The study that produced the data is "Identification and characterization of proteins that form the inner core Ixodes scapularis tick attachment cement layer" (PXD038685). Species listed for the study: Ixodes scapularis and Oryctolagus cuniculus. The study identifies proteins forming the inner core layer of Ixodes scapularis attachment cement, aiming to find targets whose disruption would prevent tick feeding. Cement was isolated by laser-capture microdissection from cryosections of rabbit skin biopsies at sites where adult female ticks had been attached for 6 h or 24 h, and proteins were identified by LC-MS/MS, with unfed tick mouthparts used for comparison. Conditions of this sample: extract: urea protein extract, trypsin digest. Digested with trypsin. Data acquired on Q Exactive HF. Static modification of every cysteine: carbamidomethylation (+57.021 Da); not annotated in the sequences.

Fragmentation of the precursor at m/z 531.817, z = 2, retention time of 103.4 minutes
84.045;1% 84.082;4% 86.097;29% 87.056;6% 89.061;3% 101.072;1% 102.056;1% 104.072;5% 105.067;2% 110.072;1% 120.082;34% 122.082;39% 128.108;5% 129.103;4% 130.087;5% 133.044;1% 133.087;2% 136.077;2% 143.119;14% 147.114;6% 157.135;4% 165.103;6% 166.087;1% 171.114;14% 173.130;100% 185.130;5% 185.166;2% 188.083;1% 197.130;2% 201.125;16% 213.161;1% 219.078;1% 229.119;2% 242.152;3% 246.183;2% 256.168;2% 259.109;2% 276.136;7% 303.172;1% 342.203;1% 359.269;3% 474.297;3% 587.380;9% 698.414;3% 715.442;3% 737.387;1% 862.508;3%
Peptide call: SIFQLDLVK
Conf.: 99%
Mods: none
Formula: C50H83N11O14
Calculated monoisotopic mass: 1061.6121 Da
Share of listed intensity explained: 67%
Cleavages seen: 7 of 8
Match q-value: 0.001
Measured neutral mass: 1061.619 Da
Specificity: one end was not made by the enzyme
Ion assignments:
  173.13 a2
  120.08 immonium F
  86.10 immonium L/I
  201.13 b2
  587.38 y5
  276.14 int. FQ
  147.11 y1
  130.09 y1-NH3
  84.08 immonium K-NH3
  129.10 y1-H2O
  862.51 y7
  242.15 int. QL
  715.44 y6
  698.41 y6-NH3
  474.30 y4
  359.27 y3
  185.17 int. LV-CO
  229.12 int. LD
  246.18 y2
  101.07 immonium Q
  84.05 immonium Q-NH3
  342.20 int. LDL
  213.16 int. LV